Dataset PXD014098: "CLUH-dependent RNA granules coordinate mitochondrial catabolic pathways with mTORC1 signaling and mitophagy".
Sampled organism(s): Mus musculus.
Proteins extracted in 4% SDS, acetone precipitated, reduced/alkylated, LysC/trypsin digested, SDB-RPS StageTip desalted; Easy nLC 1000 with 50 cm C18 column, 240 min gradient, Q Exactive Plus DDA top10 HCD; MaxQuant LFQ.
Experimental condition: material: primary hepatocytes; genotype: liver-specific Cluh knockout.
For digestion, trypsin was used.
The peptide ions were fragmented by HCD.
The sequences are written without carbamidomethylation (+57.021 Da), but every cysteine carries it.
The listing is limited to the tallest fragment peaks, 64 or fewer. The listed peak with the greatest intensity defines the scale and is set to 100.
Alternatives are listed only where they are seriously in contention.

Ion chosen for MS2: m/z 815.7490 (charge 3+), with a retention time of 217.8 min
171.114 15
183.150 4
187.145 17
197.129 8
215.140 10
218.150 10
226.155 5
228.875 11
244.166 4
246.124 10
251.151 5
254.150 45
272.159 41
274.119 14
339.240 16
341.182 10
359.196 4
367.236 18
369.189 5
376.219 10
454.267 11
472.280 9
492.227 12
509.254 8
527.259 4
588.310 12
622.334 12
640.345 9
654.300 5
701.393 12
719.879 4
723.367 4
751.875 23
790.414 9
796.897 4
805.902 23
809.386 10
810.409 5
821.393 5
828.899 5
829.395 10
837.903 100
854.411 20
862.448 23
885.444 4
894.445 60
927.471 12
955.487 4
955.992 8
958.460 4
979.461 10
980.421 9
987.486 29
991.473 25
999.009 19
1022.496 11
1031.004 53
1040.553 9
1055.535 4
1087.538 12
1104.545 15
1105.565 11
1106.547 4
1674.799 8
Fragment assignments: {"b2": 171.114, "LT-CO internal": 187.145, "LT-H2O internal": 197.129, "LT internal": 215.140, "y2": 218.150, "a3": 244.166, "SW-CO internal": 246.124, "LH internal": 251.151, "b3-H2O": 254.150, "b3": 272.159, "SW internal": 274.119, "y4-NH3": 359.196, "b4-H2O": 367.236, "y4": 376.219, "b5-H2O": 454.267, "b5": 472.280, "b6-H2O": 640.345, "y6": 654.300, "y14-CH4SO++": 719.879, "y13++": 723.367, "y14++": 751.875, "y8-CH4SO": 790.414, "y16-CH4SO++": 805.902, "y15++": 809.386, "y16-H2O++": 828.899, "y16-NH3++": 829.395, "y16++": 837.903, "y8": 854.411, "y17-CH4SO++": 862.448, "y17-H2O++": 885.444, "y17++": 894.445, "y9-CH4SO": 927.471, "y18-CH4SO++": 955.487, "y18-CH4SO++ isotope": 955.992, "y18++": 987.486, "y9": 991.473, "y19-NH3++": 1022.496, "y19++": 1031.004, "y10-CH4SO": 1040.553, "y20++": 1087.538, "y10": 1104.545, "y16": 1674.799}
Proposed peptide: GLTLSWIGDGNNILHSIM[Oxidation]MSAAK
P(correct): 50%
Also possible: GLTLSWIGDGNNILHSIMM[Oxidation]SAAK (50%)
Species: Mus musculus | Observed mass: 2444.225 Da